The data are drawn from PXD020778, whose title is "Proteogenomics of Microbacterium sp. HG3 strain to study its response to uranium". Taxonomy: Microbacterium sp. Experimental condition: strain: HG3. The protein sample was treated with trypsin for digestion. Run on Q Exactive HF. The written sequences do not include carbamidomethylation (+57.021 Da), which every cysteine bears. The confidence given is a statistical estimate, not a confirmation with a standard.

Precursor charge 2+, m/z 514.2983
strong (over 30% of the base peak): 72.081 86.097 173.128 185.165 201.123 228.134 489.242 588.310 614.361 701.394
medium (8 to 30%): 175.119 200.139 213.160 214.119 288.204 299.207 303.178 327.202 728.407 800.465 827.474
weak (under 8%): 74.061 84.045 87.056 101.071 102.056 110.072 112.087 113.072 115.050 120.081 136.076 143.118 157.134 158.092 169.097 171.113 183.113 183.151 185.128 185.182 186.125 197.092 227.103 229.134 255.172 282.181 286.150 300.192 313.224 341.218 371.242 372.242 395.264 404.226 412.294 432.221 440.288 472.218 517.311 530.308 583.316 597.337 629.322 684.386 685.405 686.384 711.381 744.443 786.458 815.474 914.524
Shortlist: {"GGIVIVGEGAR": 0.99}
Modifications: none
Molecular formula: C44H78N14O14
Theoretical neutral mass: 1026.5822 Da
Matched intensity: 65%
Bonds covered: 8 of 10
Neutral mass: 1026.582 Da
Order taken from the database: G9-A10
Interpreted peaks:
* 72.081 = immonium V
* 84.045 = immonium E-18
* 86.097 = immonium L/I
* 87.056 = a2
* 102.056 = immonium E
* 112.087 = immonium R-17
* 115.050 = b2
* 143.118 = internal GI-28
* 158.092 = y1-17
* 171.113 = internal GI
* 175.119 = y1
* 185.165 = internal IV-28
* 200.139 = a3
* 213.160 = internal IV
* 228.134 = b3
* 286.150 = y3-17
* 299.207 = a4
* 303.178 = y3
* 327.202 = b4
* 412.294 = a5
* 432.221 = y4
* 440.288 = b5
* 472.218 = y5-17
* 489.242 = y5
* 588.310 = y6
* 701.394 = y7
* 800.465 = y8